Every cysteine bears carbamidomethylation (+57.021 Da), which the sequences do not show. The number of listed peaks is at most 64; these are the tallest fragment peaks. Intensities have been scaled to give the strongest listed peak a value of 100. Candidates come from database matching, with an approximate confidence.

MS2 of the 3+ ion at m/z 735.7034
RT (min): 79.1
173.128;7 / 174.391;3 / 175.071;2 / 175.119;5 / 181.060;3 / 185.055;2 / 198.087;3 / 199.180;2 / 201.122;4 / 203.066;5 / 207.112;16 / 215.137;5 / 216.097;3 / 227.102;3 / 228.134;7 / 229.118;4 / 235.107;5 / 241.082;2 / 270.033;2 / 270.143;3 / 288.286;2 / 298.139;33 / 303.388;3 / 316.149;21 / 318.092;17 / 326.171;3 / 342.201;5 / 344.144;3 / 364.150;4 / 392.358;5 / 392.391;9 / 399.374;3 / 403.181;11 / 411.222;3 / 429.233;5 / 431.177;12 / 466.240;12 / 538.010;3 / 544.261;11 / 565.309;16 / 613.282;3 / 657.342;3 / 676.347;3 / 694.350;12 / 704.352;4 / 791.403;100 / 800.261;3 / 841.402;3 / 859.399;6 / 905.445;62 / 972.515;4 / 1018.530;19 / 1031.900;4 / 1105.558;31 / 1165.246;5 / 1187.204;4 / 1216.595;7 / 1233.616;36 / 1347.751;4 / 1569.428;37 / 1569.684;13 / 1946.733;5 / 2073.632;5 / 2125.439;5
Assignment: DSLISDDLIQSINPEVYQR
Posterior probability: 99%
Modifications: none
Theoretical neutral mass: 2204.0961 Da
Share of listed intensity explained: 70%
Source protein: Glycogen [starch] synthase (A0A3Q0KCW2)
Protein positions: 16-34
Species: Schistosoma mansoni
Order taken from the database: D1-S2, S5-L8, Y17-Q18
Ions assigned:
- 175.119: y1
- 466.240: y3
- 565.309: y4
- 694.350: y5
- 791.403: y6
- 905.445: y7
- 1018.530: y8
- 1105.558: y9
- 1233.616: y10
- 203.066: b2
- 316.149: b3
- 429.233: b4
- 859.399: b8
- 1216.595: y10-NH3
- 185.055: b2-H2O
- 298.139: b3-H2O
- 411.222: b4-H2O
- 613.282: b6-H2O
- 175.071: a2
- 173.128: int(SL-CO)
- 198.087: int(QS-H2O)
- 201.122: int(SL)
- 216.097: int(QS)
- 227.102: int(PE)
- 228.134: int(IN)
- 229.118: int(DL)
- 318.092: int(SDD)
- 326.171: int(PEV)
- 342.201: int(DLI)
- 344.144: int(DDL)
- 431.177: int(ISDD)

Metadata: Organism of origin: Schistosoma mansoni. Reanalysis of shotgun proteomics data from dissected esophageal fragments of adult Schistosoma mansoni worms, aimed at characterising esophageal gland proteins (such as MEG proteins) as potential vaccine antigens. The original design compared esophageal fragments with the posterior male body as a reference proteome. Experimental condition: material: esophageal fragment of adult worm; time: adult, 45 days after mouse infection. Proteolysis was carried out with trypsin. The peptides were measured on Q Exactive HF.